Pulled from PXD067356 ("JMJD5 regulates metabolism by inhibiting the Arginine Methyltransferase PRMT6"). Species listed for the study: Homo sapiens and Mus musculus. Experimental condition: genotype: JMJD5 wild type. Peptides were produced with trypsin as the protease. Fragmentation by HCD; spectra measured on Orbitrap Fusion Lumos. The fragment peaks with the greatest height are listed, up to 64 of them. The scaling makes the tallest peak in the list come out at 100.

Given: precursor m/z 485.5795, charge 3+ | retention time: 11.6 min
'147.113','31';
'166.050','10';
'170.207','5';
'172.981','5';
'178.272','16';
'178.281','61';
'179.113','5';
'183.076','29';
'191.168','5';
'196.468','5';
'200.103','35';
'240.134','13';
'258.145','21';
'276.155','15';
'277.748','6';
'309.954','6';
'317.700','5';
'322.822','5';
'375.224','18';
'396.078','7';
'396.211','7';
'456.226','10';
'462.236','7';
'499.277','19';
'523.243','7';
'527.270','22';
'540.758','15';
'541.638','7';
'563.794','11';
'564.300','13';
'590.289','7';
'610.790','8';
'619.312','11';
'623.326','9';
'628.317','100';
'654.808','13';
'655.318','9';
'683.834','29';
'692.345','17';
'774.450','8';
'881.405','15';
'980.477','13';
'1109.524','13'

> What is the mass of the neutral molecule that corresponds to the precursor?
1453.717 Da, the result of (m/z minus 1.00728) times 3.

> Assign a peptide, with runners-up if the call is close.
AQEEHRTVEVEK (high, 99%)

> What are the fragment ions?
147.113 = y1, 276.155 = y2, 375.224 = y3, 499.277 = y8(2+), 563.794 = y9(2+), 628.317 = y10(2+), 692.345 = y11(2+), 200.103 = b2, 540.758 = b9(2+), 590.289 = b10(2+), 654.808 = b11(2+), 258.145 = y2-H2O, 179.113 = y3-H2O(2+), 619.312 = y10-H2O(2+), 683.834 = y11-NH3(2+), 183.076 = b2-NH3, 564.300 = y9(2+) iso1

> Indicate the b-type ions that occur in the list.
b2, b9, b10 and b11.

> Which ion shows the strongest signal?
m/z 628.317 is labelled y10(2+), which refers to the last 10 residues (EEHRTVEVEK), charge 2+.

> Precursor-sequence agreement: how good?
Computed m/z 485.5793, giving +0.4 ppm error.